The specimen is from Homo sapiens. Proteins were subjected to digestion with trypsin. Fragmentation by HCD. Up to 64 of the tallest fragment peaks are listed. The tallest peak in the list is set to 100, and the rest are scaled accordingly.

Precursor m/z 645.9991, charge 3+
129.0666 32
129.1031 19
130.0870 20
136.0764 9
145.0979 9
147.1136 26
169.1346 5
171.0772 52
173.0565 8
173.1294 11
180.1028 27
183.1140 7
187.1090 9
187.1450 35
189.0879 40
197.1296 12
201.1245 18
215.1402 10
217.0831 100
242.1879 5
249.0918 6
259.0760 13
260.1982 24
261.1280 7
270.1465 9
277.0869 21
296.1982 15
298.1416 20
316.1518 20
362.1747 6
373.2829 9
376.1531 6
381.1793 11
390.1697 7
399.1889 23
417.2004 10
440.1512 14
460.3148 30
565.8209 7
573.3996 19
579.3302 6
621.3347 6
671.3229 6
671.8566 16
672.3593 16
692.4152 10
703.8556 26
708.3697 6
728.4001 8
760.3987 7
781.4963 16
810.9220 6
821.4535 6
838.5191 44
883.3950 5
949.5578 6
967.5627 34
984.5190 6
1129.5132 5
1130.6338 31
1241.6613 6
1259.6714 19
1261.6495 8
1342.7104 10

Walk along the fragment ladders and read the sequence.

Precursor record: m/z 645.9991 | charge 3+ | neutral mass 1934.975 Da.

y ions: C-terminus first, starting mass water plus a proton (19.018):
y1 147.1136: +128.0958 = K
y2 260.1982: +113.0846 = L/I
y3 373.2829: +113.0847 = L/I
y4 460.3148: +87.0319 = S
y5 573.3996: +113.0848 = L/I
y7 781.4963: +208.0967 = tentatively A + H, order unknown
y8 838.5191: +57.0228 = G
y9 967.5627: +129.0436 = E
y10 1130.6338: +163.0711 = Y
y11 1259.6714: +129.0376 = E
From the final y ion to the full peptide (MH+): 676.31 = a gap, left open

b series | from N-terminus | start H+ (1.007):
b2 217.0831: +216.0758 = tentatively D + T, or E + S, order unknown
b3 316.1518: +99.0687 = V
b4 417.2004: +101.0486 = T

Joining the ladders at b 417.2004 and y 1259.6714: 260.12 = tentatively L/I + M(+15.99), or P + Y, order unknown

The steps fix [gap 216.0758]VT[gap 260.12]EYEG[gap 208.0967]LSLLK, where a mass stands for residues that they leave open. L stands for leucine or isoleucine, which have the same mass.

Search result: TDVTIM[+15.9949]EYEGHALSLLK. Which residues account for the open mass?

Gap 216.0758 -> TD (216.075)
Gap 260.12 -> IM[+15.9949] (260.119)
Gap 208.0967 -> HA (208.096)
Calculated mass 1934.966 Da; observed 1934.975 Da.

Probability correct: 99%
Interpreted peaks:
217.08 b2
838.52 y8
189.09 a2
187.15 y3++
967.56 y9
1130.63 y10
460.31 y4
703.86 y12++
147.11 y1
260.20 y2
399.19 b4-H2O
277.09 int M[+15.9949]E
316.15 b3
130.09 y1-NH3
298.14 b3-H2O
129.10 y1-H2O
573.40 y5
1259.67 y11
201.12 int VT
781.50 y7
672.36 y12-CH4SO++ isotope
671.86 y12-CH4SO++
440.15 int M[+15.9949]EY
259.08 int M[+15.9949]E-H2O
197.13 int TI-H2O
173.13 int VT-CO
417.20 b4
1342.71 y12-CH4SO
215.14 int TI
136.08 Imm-Y
373.28 y3
728.40 y13-CH4SO++
183.11 int VT-H2O
261.13 int IM[+15.9949]
390.17 int IM[+15.9949]E
760.40 y13++
565.82 y10++
810.92 y14++
1241.66 y11-H2O
249.09 int M[+15.9949]E-CO
621.33 y11-H2O++
362.17 int TIM[+15.9949]
949.56 y9-H2O
242.19 y2-H2O